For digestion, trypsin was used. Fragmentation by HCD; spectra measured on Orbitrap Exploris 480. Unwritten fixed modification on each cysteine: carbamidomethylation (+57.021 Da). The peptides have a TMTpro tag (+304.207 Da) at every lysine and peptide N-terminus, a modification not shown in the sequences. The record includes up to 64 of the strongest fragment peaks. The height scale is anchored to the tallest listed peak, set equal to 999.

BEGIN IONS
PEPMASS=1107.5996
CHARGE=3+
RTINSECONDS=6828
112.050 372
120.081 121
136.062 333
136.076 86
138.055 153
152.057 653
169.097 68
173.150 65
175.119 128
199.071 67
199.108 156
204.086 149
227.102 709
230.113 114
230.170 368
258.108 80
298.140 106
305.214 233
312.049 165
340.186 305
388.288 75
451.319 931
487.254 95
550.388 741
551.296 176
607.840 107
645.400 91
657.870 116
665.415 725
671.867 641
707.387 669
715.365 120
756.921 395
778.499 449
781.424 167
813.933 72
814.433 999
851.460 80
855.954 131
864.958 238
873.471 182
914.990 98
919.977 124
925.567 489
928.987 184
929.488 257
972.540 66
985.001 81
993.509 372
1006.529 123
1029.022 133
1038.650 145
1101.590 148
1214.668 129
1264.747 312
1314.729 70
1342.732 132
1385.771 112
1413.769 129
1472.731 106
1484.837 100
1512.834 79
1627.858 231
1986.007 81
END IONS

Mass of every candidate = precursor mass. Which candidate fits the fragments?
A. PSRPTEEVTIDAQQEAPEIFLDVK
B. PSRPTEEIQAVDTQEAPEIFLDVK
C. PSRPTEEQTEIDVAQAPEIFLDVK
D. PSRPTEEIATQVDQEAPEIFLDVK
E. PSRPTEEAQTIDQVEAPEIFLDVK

B (PSRPTEEIQAVDTQEAPEIFLDVK). Looking at matched b and y ions, we get 16 for A, 26 for B, 15 for C, 18 for D and 15 for E.

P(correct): 99%
Matched peaks: imm. F at 120.081 | internal AP at 169.097 | internal PT at 199.108 | internal PE at 227.102 | internal TQ at 230.113 | internal QE at 258.108 | internal EAP at 298.140 | cleaved tag at 305.214 | internal PEI at 340.186 | y1 at 451.319 | internal PEIF at 487.254 | y2 at 550.388 | b7²⁺ at 551.296 | b8²⁺ at 607.840 | b3 at 645.400 | y3 at 665.415 | b9²⁺ at 671.867 | b10²⁺ at 707.387 | internal PEIFLD at 715.365 | b11²⁺ at 756.921 | y4 at 778.499 | b12²⁺ at 814.433 | b13-H2O²⁺ at 855.954 | b13²⁺ at 864.958 | b14-H2O²⁺ at 919.977 | y5 at 925.567 | b14²⁺ at 928.987 | b14²⁺+i at 929.488 | b6 at 972.540 | b15-NH3²⁺ at 985.001 | b15²⁺ at 993.509 | b16²⁺ at 1029.022 | y6 at 1038.650 | b7 at 1101.590 | b8 at 1214.668 | y8 at 1264.747 | a9 at 1314.729 | b9 at 1342.732 | a10 at 1385.771 | b10 at 1413.769 | a11 at 1484.837 | b11 at 1512.834 | b12 at 1627.858 | b15 at 1986.007